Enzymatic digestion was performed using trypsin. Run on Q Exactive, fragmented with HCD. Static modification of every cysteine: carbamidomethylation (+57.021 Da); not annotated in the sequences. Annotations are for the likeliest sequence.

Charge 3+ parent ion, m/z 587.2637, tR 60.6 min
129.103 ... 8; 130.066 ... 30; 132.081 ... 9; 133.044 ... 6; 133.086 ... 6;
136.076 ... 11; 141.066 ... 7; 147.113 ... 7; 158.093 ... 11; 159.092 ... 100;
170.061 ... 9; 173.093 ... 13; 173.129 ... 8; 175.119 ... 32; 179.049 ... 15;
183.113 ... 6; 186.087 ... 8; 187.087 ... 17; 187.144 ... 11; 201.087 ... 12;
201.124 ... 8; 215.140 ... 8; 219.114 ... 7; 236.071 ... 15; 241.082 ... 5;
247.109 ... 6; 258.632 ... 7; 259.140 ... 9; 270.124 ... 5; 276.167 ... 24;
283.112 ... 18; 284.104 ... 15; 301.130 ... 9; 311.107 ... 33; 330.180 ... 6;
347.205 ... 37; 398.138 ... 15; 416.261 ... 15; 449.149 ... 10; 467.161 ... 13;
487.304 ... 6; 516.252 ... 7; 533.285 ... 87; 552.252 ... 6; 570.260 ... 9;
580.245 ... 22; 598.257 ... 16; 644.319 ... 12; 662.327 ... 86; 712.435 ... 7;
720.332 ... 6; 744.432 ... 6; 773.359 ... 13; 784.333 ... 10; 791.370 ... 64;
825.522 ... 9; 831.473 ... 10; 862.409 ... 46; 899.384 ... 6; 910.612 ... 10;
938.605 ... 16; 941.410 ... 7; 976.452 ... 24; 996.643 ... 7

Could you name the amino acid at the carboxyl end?
Residue: arginine (R).

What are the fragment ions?
175.119 -> y1+ | 276.167 -> y2+ | 347.205 -> y3+ | 533.285 -> y4+ | 662.327 -> y5+ | 791.370 -> y6+ | 862.409 -> y7+ | 976.452 -> y8+ | 311.107 -> b2+ | 398.138 -> b3+ | 598.257 -> b5+ | 784.333 -> b6+ | 158.093 -> y1-NH3+ | 259.140 -> y2-NH3+ | 330.180 -> y3-NH3+ | 258.632 -> y4-NH3++ | 644.319 -> y5-H2O+ | 773.359 -> y6-H2O+ | 247.109 -> b2-CH4SO+ | 467.161 -> b4-H2O+ | 580.245 -> b5-H2O+ | 720.332 -> b6-CH4SO+ | 283.112 -> a2+ | 570.260 -> a5+ | 173.093 -> int(AT) | 173.129 -> int(SL-CO) | 183.113 -> int(SL-H2O) | 186.087 -> int(NA) | 201.087 -> int(AE) | 201.124 -> int(SL) | 301.130 -> int(WN) | 136.076 -> Y immonium | 159.092 -> W immonium

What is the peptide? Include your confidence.
M[Oxidation]YSSLWNAEEWATR, probability 0.99

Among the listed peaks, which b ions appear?
b2, b3, b5 and b6.

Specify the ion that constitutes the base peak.
The annotation at m/z 159.092 is W immonium, which stands for the immonium ion of tryptophan.

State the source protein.
Probable xyloglucan endotransglucosylase/hydrolase protein 23 (XTH23, Q38910, Arabidopsis thaliana), residues 184 to 197 (shared; other genes: 1).